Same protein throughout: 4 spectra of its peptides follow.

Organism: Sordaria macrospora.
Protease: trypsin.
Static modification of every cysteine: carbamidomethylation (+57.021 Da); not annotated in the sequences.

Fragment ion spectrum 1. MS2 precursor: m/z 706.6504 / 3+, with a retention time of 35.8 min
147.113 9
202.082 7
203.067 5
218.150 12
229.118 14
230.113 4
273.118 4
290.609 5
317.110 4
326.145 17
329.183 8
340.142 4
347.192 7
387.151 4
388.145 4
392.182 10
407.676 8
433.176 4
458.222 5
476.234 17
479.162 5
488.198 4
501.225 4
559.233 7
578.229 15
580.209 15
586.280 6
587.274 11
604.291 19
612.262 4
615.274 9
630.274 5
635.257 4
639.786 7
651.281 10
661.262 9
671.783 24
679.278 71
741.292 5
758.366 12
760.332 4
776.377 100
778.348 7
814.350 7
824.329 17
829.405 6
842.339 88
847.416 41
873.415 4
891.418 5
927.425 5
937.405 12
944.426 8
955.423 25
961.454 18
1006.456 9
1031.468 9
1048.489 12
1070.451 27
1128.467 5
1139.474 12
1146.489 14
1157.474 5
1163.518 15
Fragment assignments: 147.113 -> y1 | 218.150 -> y2 | 347.192 -> y3 | 476.234 -> y4 | 604.291 -> y5 | 776.377 -> y7 | 847.416 -> y8 | 961.454 -> y9 | 1048.489 -> y10 | 1163.518 -> y11 | 433.176 -> b4 | 580.209 -> b5 | 679.278 -> b6 | 842.339 -> b7 | 955.423 -> b8 | 1070.451 -> b9 | 1157.474 -> b10 | 329.183 -> y3-H2O | 458.222 -> y4-H2O | 586.280 -> y5-H2O | 587.274 -> y5-NH3 | 758.366 -> y7-H2O | 829.405 -> y8-H2O | 944.426 -> y9-NH3 | 1031.468 -> y10-NH3 | 1146.489 -> y11-NH3 | 661.262 -> b6-H2O | 778.348 -> b7-CH4SO | 824.329 -> b7-H2O | 937.405 -> b8-H2O | 1006.456 -> b9-CH4SO | 1139.474 -> b10-H2O | 651.281 -> a6 | 814.350 -> a7 | 927.425 -> a8 | 202.082 -> int. SN | 203.067 -> int. DS | 229.118 -> int. LD | 230.113 -> int. TQ | 273.118 -> int. SNA | 317.110 -> int. DSN | 387.151 -> int. QEE | 388.145 -> int. DSNA | 392.182 -> int. YLD | 479.162 -> int. PSM[Oxidation]M[Oxidation] | 488.198 -> int. TQEE | 578.229 -> int. PSM[Oxidation]M[Oxidation]V | 741.292 -> int. PSM[Oxidation]M[Oxidation]VY
Shortlist: {"TPSM[Oxidation]M[Oxidation]VYLDSNAATQEEAK": "high, 95%"}

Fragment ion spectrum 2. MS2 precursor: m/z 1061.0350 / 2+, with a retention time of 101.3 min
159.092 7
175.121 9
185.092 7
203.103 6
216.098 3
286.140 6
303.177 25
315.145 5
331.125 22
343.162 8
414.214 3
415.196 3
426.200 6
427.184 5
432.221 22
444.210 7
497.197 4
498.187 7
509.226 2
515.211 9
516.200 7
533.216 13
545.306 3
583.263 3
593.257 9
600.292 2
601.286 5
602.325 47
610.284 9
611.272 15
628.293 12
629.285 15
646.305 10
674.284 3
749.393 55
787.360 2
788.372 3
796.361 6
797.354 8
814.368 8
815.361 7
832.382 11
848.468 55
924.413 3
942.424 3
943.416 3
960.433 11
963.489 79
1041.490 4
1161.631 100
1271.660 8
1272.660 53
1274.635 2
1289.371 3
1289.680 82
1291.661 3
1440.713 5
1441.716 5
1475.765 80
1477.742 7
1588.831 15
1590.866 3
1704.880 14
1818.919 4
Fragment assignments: 175.121 -> y1 | 303.177 -> y3 | 432.221 -> y4 | 545.306 -> y5 | 602.325 -> y6 | 749.393 -> y7 | 848.468 -> y8 | 963.489 -> y9 | 1161.631 -> y11 | 1289.680 -> y12 | 1475.765 -> y13 | 1588.831 -> y14 | 203.103 -> b2 | 533.216 -> b5 | 646.305 -> b6 | 832.382 -> b7 | 960.433 -> b8 | 1818.919 -> b16 | 414.214 -> y4-H2O | 415.196 -> y4-NH3 | 1271.660 -> y12-H2O | 1272.660 -> y12-NH3 | 185.092 -> b2-H2O | 286.140 -> b3-H2O | 515.211 -> b5-H2O | 516.200 -> b5-NH3 | 628.293 -> b6-H2O | 629.285 -> b6-NH3 | 814.368 -> b7-H2O | 815.361 -> b7-NH3 | 942.424 -> b8-H2O | 943.416 -> b8-NH3 | 1041.490 -> b9-H2O | 216.098 -> int. TN | 315.145 -> int. WQ | 331.125 -> int. TND | 343.162 -> int. NDL | 444.210 -> int. TNDL | 159.092 -> immonium W
Shortlist: {"TTTNDLWQVVDVFGIEGAR": "very high, 99%"}

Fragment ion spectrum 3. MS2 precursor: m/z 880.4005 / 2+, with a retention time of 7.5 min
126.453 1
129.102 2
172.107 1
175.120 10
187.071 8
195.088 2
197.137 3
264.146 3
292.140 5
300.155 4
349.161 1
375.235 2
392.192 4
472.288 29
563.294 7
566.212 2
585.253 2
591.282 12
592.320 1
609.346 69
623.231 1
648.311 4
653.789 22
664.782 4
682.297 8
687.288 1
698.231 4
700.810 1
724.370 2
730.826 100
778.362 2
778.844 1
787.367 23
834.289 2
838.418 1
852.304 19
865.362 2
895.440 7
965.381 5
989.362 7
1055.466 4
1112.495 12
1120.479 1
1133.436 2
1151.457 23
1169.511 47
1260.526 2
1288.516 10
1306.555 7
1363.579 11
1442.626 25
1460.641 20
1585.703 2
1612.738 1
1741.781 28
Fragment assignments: 175.120 -> y1 | 375.235 -> y3 | 472.288 -> y4 | 609.346 -> y5 | 724.370 -> y6 | 838.418 -> y7 | 895.440 -> y8 | 1055.466 -> y9 | 1112.495 -> y10 | 1169.511 -> y11 | 585.253 -> y11 2+ | 1306.555 -> y12 | 653.789 -> y12 2+ | 1363.579 -> y13 | 682.297 -> y13 2+ | 1460.641 -> y14 | 730.826 -> y14 2+ | 787.367 -> y15 2+ | 187.071 -> b2 | 300.155 -> b3 | 591.282 -> b6 | 648.311 -> b7 | 865.362 -> b9 | 1151.457 -> b12 | 1288.516 -> b13 | 1585.703 -> b16 | 592.320 -> y5-NH3 | 1442.626 -> y14-H2O | 778.362 -> y15-H2O 2+ | 778.844 -> y15-NH3 2+ | 1133.436 -> b12-H2O | 563.294 -> a6 | 195.088 -> int. GH | 292.140 -> int. PGH | 349.161 -> int. PGHG | 566.212 -> int. PGHGGC
Shortlist: {"GELPGHGGCGNDHPTVR": "very high, 99%"}

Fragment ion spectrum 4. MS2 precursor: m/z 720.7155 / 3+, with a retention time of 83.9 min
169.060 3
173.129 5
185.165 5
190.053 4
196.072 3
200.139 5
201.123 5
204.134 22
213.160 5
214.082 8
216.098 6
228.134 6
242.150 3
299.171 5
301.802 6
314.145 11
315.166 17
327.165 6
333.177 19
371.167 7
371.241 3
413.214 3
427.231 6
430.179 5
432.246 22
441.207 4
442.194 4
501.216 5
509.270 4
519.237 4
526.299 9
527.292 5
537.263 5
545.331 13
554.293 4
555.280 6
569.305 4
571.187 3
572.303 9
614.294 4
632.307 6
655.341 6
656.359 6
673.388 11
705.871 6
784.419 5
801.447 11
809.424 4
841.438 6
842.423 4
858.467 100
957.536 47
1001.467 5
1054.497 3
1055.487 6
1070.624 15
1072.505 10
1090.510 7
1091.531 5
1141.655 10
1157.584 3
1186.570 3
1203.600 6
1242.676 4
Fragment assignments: 204.134 -> y2 | 333.177 -> y3 | 432.246 -> y4 | 545.331 -> y5 | 673.388 -> y6 | 801.447 -> y7 | 858.467 -> y8 | 957.536 -> y9 | 1070.624 -> y10 | 1141.655 -> y11 | 572.303 -> b6 | 1090.510 -> b11 | 1203.600 -> b12 | 315.166 -> y3-H2O | 656.359 -> y6-NH3 | 784.419 -> y7-NH3 | 841.438 -> y8-NH3 | 214.082 -> b3-H2O | 327.165 -> b4-H2O | 441.207 -> b5-H2O | 442.194 -> b5-NH3 | 554.293 -> b6-H2O | 555.280 -> b6-NH3 | 1001.467 -> b10-H2O | 1072.505 -> b11-H2O | 1186.570 -> b12-NH3 | 173.129 -> int. SI-CO | 185.165 -> int. LV-CO | 200.139 -> int. IN-CO | 201.123 -> int. SI | 213.160 -> int. LV | 216.098 -> int. SQ | 228.134 -> int. IN | 242.150 -> int. QI | 314.145 -> int. GQQ | 413.214 -> int. VGQQ | 427.231 -> int. GQQI
Shortlist: {"GSSINISQMTALVGQQIVEGK": "very high, 99%"}

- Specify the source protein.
  DNA-directed RNA polymerase subunit (SMACR_05005, A0A8S9A4X7).